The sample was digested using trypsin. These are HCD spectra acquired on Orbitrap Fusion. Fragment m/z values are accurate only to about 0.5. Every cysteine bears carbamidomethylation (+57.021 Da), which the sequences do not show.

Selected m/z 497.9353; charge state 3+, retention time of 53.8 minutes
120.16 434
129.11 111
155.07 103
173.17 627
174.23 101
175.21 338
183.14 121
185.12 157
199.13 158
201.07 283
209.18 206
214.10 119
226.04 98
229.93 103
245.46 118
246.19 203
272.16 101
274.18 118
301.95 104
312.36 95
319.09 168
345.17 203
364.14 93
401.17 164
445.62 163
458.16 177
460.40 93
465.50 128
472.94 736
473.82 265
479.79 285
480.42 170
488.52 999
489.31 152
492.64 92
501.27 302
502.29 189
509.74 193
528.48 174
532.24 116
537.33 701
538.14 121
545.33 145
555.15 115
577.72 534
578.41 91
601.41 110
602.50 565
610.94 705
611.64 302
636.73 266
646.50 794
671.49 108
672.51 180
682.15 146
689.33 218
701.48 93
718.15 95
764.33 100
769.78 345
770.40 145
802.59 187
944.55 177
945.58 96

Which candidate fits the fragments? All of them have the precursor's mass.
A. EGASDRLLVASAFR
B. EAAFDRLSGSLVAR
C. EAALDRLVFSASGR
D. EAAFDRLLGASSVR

B

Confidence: 0.99
Peak annotations:
imm F: 120.16
a2: 173.17
y1: 175.21
b2-H2O: 183.14
b2: 201.07
y4^2: 229.93
y2: 246.19
b3: 272.16
y6^2: 301.95
y3 or y7^2: 345.17
b4-H2O: 401.17
b8^2: 445.62
y4: 458.16
y9^2: 479.79
y10^2: 537.33
y5: 545.33
y6: 602.50
y11^2: 610.94
y12^2: 646.50
y13^2: 682.15
y7: 689.33
y8: 802.59